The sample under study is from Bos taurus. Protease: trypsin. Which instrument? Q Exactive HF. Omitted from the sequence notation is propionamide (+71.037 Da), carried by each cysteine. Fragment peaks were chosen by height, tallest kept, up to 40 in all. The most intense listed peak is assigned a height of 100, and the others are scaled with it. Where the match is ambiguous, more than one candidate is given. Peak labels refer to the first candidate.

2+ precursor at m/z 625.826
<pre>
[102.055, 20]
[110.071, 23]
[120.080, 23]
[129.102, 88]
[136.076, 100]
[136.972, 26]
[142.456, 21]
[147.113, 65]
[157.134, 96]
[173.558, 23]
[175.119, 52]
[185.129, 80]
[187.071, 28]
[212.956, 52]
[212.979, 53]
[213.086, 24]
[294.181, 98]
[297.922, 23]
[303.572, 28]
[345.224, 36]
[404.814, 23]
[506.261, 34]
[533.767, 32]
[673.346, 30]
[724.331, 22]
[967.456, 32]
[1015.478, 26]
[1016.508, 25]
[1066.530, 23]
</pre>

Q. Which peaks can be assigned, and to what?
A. 120.080 imm F, 129.102 y1-18, 147.113 y1, 157.134 a2, 185.129 b2, 213.086 int PD, 294.181 y2, 506.261 y4, 533.767 y8^2+, 724.331 y5, 967.456 y7, 1066.530 y8

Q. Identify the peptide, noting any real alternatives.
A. ALVDKW[+31.9898]PDFK
Match confidence: strong, 90%